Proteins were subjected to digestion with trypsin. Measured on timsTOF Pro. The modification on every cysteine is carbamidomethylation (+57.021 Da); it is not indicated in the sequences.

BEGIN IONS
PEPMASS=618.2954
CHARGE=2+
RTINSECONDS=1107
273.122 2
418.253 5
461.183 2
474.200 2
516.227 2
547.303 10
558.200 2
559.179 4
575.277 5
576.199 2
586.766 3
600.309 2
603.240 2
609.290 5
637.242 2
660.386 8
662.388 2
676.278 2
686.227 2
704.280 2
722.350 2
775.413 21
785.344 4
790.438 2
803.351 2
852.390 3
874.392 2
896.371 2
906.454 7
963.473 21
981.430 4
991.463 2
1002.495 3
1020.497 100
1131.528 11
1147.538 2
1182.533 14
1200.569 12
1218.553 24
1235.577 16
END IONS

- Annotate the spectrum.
  547.303: y5 | 660.386: y6 | 775.413: y7 | 906.454: y8 | 963.473: y9 | 1020.497: y10 | 461.183: b5 | 576.199: b6 | 1002.495: y10-H2O | 1131.528: y11-NH3 | 558.200: b6-H2O | 559.179: b6-NH3 | 609.290: prec-H2O²⁺ | 1235.577: prec

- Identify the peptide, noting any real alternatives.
  SQGGMDIETVAK
Conf.: almost certain
Runners-up: none close

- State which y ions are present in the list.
  y5, y6, y7, y8, y9 and y10.

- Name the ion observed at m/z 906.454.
  The peak at m/z 906.454 is the ion y8, which here means the last 8 residues (MDIETVAK), charge 1+.

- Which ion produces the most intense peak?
  The m/z 1020.497 peak is y10, meaning the last 10 residues (GGMDIETVAK), charge 1+.